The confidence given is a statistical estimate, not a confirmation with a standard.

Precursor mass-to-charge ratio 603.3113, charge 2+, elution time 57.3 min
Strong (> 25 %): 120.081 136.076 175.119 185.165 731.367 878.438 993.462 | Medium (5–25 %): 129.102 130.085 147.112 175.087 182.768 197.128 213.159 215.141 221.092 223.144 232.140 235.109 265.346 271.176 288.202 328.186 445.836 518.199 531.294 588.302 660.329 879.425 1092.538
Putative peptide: LVDFAEENLR (confidence 99%)
Modified residues: none | Mass error: -0.6 ppm | Intensity explained: 59% | Backbone bonds with an ion: 8 of 9 | Source protein: Uncharacterized protein (PTSG_10457, F2UPQ3) | Protein's organism: Salpingoeca rosetta | Measured neutral mass: 1204.608 Da
Fragment ions: 120.081 = imm(F) | 175.119 = y1 | 185.165 = a2 | 213.159 = b2 | 271.176 = y2-NH3 | 288.202 = y2 | 328.186 = b3 | 531.294 = y4 | 660.329 = y5 | 731.367 = y6 | 878.438 = y7 | 993.462 = y8 | 1092.538 = y9

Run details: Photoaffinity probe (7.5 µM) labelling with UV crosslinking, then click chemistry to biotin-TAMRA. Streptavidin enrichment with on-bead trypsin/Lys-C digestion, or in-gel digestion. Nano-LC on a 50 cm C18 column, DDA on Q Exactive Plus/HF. Peptides were produced with trypsin as the protease.